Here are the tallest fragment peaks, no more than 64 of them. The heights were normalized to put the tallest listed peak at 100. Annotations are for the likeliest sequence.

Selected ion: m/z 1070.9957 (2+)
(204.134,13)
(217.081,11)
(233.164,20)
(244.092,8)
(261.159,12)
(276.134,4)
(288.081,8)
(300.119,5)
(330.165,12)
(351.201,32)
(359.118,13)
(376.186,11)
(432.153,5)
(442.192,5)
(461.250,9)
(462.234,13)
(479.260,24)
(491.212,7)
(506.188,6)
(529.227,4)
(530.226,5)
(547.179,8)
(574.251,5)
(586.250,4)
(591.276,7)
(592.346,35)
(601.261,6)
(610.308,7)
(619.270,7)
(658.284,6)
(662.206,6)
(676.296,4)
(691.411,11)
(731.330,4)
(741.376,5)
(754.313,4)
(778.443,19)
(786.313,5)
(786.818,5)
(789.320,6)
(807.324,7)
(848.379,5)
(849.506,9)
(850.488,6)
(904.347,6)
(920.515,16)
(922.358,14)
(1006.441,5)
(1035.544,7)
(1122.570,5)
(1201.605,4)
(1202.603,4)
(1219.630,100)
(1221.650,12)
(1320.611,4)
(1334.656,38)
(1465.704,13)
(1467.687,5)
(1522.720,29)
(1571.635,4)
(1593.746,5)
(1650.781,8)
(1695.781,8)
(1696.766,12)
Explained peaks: y2 = 204.134; y3 = 351.201; y4 = 479.260; y5 = 592.346; y6 = 691.411; y7 = 778.443; y9 = 920.515; y10 = 1035.544; y11 = 1122.570; y12 = 1219.630; y13 = 1334.656; y14 = 1465.704; y15 = 1522.720; y16 = 1593.746; y17 = 1650.781; b2 = 261.159; b3 = 376.186; b4 = 491.212; b6 = 619.270; b7 = 676.296; b8 = 807.324; b9 = 922.358; y4-H2O = 461.250; y4-NH3 = 462.234; y12-NH3 = 1202.603; b5-H2O = 530.226; b6-H2O = 601.261; b7-H2O = 658.284; b8-H2O = 789.320; b9-H2O = 904.347; a2 = 233.164; a6 = 591.276; int. DGA = 244.092; int. QF = 276.134; int. DDG = 288.081; int. DPS = 300.119; int. DDGA = 359.118; int. PSDAA = 442.192; int. PSDAAS = 529.227
Peptide matches:
- FLDDGAGMDPSDAASVIQFGK (0.99)
Modifications: none | Calculated mass: 2139.9783 Da | Mass error: -0.7 ppm | Explained intensity: 78% | Species: Homo sapiens | Neutral mass: 2139.977 Da | Order not shown by the fragments: F1-L2, G20-K21

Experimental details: The biological material was derived from Homo sapiens. Fragmentation method: HCD.